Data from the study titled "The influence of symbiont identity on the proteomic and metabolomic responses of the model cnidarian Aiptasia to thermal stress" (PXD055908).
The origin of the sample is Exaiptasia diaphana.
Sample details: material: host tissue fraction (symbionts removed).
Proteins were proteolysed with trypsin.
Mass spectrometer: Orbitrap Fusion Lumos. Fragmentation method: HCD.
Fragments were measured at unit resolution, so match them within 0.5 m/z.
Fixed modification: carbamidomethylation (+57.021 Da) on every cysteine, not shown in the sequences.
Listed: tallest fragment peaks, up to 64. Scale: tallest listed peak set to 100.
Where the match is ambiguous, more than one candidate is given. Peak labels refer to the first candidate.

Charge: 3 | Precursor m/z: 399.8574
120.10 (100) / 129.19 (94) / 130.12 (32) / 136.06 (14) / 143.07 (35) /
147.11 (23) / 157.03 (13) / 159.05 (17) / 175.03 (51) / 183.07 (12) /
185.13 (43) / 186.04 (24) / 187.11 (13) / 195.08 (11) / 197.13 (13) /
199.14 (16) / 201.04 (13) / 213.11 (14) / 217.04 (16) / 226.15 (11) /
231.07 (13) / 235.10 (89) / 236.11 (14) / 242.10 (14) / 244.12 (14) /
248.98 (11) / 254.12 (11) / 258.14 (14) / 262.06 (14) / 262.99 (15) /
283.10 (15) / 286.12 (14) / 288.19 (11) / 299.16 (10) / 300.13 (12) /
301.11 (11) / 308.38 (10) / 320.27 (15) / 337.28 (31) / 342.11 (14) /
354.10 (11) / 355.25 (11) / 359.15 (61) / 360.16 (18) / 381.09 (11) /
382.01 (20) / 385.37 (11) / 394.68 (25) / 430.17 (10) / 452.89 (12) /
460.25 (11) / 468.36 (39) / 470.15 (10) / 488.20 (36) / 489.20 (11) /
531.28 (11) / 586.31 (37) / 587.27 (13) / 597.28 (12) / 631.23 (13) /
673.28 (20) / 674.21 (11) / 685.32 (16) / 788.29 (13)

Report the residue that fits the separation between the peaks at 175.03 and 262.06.
The gap is 87.03, which matches serine (S), residue mass 87.03.

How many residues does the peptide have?
10 amino acid residues.

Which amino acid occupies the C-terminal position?
Arginine, written R.

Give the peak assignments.
y1 +R 175.03, y2 +S 262.06, y3 +P 359.15, y4 +E 488.20, y6 +GK 673.28, y6^2 337.28, y7 +D 788.29, y7^2 394.68, y8^2 +F 468.36, b2 +DF 262.99, y1-H2O 157.03, y2-H2O 244.12, y3-NH3 342.11, y4-H2O 470.15, a2 235.10, F immonium 120.10, y3+i 360.16, y4+i 489.20, y6+i 674.21

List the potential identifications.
{"DFFDGKEPSR": 0.99}

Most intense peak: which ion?
The peak at m/z 120.10 is assigned to F immonium, which represents the immonium ion of phenylalanine.

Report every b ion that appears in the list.
b2.

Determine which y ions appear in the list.
y1, y2, y3, y4, y6, y7 and y8.

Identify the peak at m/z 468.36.
m/z: 468.36 | Ion: y8^2 | Description: the last 8 residues (FDGKEPSR), charge 2+